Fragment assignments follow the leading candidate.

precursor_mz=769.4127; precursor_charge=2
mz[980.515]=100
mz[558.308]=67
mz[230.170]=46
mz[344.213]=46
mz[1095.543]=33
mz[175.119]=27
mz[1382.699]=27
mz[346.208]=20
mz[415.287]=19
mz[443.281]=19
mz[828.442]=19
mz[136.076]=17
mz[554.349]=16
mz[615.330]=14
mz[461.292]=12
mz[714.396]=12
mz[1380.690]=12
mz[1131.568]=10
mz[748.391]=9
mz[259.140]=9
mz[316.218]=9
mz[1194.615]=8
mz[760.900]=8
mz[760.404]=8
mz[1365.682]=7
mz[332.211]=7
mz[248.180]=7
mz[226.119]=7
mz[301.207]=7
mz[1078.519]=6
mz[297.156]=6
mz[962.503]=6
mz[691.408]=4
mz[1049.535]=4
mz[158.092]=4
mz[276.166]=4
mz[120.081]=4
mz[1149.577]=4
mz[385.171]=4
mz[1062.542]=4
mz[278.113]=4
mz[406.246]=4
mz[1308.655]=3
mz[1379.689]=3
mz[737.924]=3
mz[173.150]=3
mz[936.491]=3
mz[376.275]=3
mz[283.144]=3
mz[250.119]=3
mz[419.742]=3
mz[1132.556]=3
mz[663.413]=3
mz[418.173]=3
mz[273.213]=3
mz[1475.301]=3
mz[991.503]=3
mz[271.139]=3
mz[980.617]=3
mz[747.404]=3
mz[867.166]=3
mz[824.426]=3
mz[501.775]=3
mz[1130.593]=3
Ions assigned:
mz,ion
980.52,y_9
558.31,b_3
230.17,whole tag
344.21,b_1
1095.54,y_10
175.12,y_1
415.29,a_2
443.28,b_2
828.44,b_6
136.08,imm. Y
615.33,b_4
714.40,b_5
1131.57,b_9-H2O
259.14,y_2-NH3
316.22,a_1
1194.62,y_11
760.90,p-NH3++
760.40,p-H2O++
1078.52,y_10-NH3
962.50,y_9-H2O
158.09,y_1-NH3
276.17,y_2
1149.58,b_9
1062.54,b_8
278.11,NY internal
250.12,NY-CO internal
1132.56,b_9-NH3
991.50,b_7
271.14,GVN internal
824.43,y_7
Candidate: [TMT6plex]-NVDGVNYASITR - firm, 99%
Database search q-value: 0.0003
Organism: Homo sapiens
Residues the ladder does not order: none

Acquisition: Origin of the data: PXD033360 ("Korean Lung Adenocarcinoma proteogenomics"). Source species: Homo sapiens. Recorded for this sample: material: lung tissue; clinical group: never-smoker lung adenocarcinoma without EGFR or ALK alteration; extract: tryptic peptides, high-pH reversed-phase fraction, global proteome; fraction: 8. Cleaved with trypsin. The fragmentation method was HCD, and the measurements were made on Q Exactive.